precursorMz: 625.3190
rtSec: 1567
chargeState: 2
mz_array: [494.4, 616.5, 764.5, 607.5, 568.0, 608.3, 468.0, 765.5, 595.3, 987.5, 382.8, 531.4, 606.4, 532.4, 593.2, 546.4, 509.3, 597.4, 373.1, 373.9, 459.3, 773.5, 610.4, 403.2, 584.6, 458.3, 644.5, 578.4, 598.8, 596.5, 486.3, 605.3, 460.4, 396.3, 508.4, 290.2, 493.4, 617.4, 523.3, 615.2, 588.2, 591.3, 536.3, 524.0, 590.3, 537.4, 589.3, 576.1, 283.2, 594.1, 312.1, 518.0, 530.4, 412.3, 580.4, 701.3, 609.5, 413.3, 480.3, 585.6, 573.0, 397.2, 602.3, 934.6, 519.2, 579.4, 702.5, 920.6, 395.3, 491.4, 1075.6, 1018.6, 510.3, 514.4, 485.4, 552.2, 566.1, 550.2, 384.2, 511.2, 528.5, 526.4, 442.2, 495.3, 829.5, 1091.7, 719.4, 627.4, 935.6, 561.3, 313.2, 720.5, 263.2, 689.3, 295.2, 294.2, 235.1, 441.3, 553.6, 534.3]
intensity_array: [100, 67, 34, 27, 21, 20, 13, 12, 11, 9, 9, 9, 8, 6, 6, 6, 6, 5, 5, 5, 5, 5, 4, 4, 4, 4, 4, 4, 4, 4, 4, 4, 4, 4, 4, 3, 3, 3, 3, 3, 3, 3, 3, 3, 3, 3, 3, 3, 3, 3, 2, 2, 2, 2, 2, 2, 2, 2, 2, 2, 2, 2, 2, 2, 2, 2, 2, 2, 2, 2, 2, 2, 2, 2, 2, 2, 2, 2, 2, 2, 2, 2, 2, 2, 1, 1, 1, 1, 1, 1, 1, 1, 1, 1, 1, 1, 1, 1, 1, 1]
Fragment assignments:
y4	459.3
y5 +A	530.4
y7 +HP	764.5
y7²⁺	382.8
y9²⁺ +GI	468.0
y11²⁺ +AE	568.0
b4	373.1
b5 +I	486.3
b6-H2O	605.3
a5	458.3
a6	595.3
parent-H2O²⁺	616.5
y7+i	765.5
Match: DAEGIHPANLGR - 99%
Chemical formula: C52H84N18O18
Calculated mass: 1248.6211 Da
Precursor mass error: +1.9 ppm
Neutral mass: 1248.623 Da

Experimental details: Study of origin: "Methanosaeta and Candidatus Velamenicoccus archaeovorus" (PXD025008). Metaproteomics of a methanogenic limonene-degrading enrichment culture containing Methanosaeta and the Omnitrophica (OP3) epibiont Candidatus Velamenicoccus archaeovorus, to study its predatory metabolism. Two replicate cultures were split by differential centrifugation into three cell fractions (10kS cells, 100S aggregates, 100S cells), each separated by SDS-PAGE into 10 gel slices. Sample conditions: run type: fraction series; organism: Methanosaeta and Candidatus Velamenicoccus archaeovorus (enrichment culture); material: cells; medium: methanogenic medium with limonene as carbon source; extract: 10 000 S pellet (10kS cells); fraction: gel slice 02. The digesting enzyme was trypsin. Instrument: LTQ Orbitrap Velos, CID. Fragment m/z values are accurate only to about 0.5.